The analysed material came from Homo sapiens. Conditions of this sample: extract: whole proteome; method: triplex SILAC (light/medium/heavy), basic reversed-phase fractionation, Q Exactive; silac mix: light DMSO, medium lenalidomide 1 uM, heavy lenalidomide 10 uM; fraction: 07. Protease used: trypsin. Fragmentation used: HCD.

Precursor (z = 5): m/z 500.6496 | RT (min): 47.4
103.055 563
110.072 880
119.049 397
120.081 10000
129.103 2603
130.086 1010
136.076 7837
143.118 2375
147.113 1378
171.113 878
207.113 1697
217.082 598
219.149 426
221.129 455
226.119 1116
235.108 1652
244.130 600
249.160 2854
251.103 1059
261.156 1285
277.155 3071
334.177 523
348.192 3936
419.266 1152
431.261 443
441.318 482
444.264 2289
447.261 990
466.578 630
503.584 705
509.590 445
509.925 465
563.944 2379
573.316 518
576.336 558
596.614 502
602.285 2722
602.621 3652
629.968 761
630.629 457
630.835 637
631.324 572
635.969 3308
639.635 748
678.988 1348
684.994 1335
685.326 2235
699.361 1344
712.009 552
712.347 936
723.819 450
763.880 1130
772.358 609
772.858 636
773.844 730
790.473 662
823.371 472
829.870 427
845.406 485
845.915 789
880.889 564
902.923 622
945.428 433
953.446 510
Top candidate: LYAVFTDYEHDKVSRDEAVNK
Certainty: secure
Precursor mass error: +1.5 ppm; Matched intensity: 78%; Backbone bonds with an ion: 13 of 20; Source protein: Polyribonucleotide nucleotidyltransferase 1, mitochondrial (PNPT1, Q8TCS8); Residues: 295-315; Taxon: Homo sapiens
Matched peaks:
103.055 563 <n/a>
110.072 880 <immonium H>
119.049 397 <n/a>
120.081 10000 <immonium F>
129.103 2603 <y1-H2O+>
130.086 1010 <y1-NH3+>
136.076 7837 <immonium Y>
143.118 2375 <internal AV-CO>
147.113 1378 <y1+>
171.113 878 <internal AV>
207.113 1697 <internal YA-CO>
217.082 598 <internal TD>
219.149 426 <n/a>
221.129 455 <n/a>
226.119 1116 <n/a>
235.108 1652 <internal YA>
244.130 600 <y2-NH3+>
249.160 2854 <a2+>
251.103 1059 <n/a>
261.156 1285 <y2+>
277.155 3071 <b2+>
334.177 523 <internal YAV>
348.192 3936 <b3+>
419.266 1152 <a4+>
431.261 443 <y4+>
441.318 482 <n/a>
444.264 2289 <n/a>
447.261 990 <b4+>
466.578 630 <y12+++>
503.584 705 <n/a>
509.590 445 <y13+++>
509.925 465 <y13+++ isotope>
563.944 2379 <y14+++>
573.316 518 <y10++>
576.336 558 <n/a>
596.614 502 <n/a>
602.285 2722 <y15+++>
602.621 3652 <y15+++ isotope>
629.968 761 <n/a>
630.629 457 <n/a>
630.835 637 <y11++>
631.324 572 <n/a>
635.969 3308 <y16+++>
639.635 748 <n/a>
678.988 1348 <n/a>
684.994 1335 <y17+++>
685.326 2235 <y17+++ isotope>
699.361 1344 <y12++>
712.009 552 <n/a>
712.347 936 <n/a>
723.819 450 <n/a>
763.880 1130 <y13++>
772.358 609 <n/a>
772.858 636 <n/a>
773.844 730 <n/a>
790.473 662 <n/a>
823.371 472 <n/a>
829.870 427 <n/a>
845.406 485 <y14++>
845.915 789 <y14++ isotope>
880.889 564 <n/a>
902.923 622 <y15++>
945.428 433 <n/a>
953.446 510 <y16++>